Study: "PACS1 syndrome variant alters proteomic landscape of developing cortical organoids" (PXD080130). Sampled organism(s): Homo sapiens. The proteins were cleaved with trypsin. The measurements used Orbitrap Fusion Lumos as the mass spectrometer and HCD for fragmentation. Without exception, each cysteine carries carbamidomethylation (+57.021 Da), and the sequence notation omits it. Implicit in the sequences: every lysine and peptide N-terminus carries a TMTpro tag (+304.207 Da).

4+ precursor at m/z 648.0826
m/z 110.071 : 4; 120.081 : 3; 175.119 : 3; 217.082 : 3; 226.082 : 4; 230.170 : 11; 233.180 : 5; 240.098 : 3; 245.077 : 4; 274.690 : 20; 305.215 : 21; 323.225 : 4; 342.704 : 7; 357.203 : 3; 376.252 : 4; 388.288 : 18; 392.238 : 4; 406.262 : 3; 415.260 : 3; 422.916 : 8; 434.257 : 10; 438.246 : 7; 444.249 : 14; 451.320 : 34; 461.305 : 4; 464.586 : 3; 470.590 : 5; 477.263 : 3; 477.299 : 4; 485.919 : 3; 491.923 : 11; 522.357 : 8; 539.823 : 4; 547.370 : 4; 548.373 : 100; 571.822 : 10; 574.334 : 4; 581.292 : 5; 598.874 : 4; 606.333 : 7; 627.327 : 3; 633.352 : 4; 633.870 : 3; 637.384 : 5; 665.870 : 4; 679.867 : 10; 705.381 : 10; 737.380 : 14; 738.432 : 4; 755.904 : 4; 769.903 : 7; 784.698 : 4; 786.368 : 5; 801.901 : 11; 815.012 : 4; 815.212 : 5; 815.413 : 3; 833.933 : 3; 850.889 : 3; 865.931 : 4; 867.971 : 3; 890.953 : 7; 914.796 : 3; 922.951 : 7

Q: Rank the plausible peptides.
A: EM(ox)EKS(ph)FDEQNVPK (secure)

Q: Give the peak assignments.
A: imm F at 120.081 | int. DE-CO at 217.082 | int. DE at 245.077 | y2++ at 274.690 | cleaved tag at 305.215 | a1+ at 406.262 | b1+ at 434.257 | y1+ at 451.320 | y2+ at 548.373 | b4++ at 571.822 | b2+ at 581.292 | b5-H3PO4++ at 606.333 | y10+++ at 627.327 | b6-H3PO4++ at 679.867 | b7-H3PO4++ at 737.380 | b7++ at 786.368 | b8-H3PO4++ at 801.901 | b8++ at 850.889 | b9-H3PO4++ at 865.931 | b10-H3PO4++ at 922.951

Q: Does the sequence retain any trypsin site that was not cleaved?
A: 1 left uncut: after K4.

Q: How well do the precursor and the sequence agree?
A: Calculated m/z: 648.0827; error: -0.1 ppm.

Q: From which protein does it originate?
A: Supervillin (SVIL, O95425), residues 703 to 715.